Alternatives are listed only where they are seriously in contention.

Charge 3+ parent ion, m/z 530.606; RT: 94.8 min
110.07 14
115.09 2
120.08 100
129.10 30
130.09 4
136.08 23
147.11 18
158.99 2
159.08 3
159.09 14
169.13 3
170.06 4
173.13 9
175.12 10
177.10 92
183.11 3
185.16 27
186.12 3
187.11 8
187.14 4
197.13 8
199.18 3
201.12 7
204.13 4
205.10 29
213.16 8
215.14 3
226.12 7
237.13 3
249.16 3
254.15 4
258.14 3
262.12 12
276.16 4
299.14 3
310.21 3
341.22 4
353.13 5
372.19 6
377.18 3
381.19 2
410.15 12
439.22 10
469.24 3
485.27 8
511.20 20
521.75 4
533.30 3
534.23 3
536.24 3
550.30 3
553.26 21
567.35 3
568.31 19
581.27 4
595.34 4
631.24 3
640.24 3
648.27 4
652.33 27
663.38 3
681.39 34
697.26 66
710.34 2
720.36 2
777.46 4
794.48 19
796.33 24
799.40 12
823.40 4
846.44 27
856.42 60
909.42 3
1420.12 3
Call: NKEPVLLVGETGC[+45.9877]GK, 0.99
Mods: methylthio (MMTS) blocking on C13 | Molecular formula: C67H116N18O22S2 | Theoretical neutral mass: 1588.7953 Da | Bond coverage: 12 of 14 | Protein match: Midasin (MDN1, Q12019) | Location: 1360-1374
Matched peaks:
  147.11 y1
  204.13 y2
  353.13 y3
  410.15 y4
  511.20 y5
  640.24 y6
  697.26 y7
  796.33 y8
  909.42 y9
  372.19 b3
  469.24 b4
  568.31 b5
  681.39 b6
  794.48 b7
  129.10 y1-H2O
  130.09 y1-NH3
  186.12 y2-H2O
  187.11 y2-NH3
  226.12 b2-NH3
  550.30 b5-H2O
  663.38 b6-H2O
  777.46 b7-NH3
  310.21 PVL internal

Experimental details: The sample was taken from Saccharomyces cerevisiae. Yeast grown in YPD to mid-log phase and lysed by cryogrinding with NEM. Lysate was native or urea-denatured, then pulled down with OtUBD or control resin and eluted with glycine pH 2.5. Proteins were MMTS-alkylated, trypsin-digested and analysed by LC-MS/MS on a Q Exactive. The sample: material: whole cell lysate, affinity pulldown eluate; medium: YPD; time: mid-exponential phase. The enzyme used for digestion was trypsin. The peptides were measured on Q Exactive.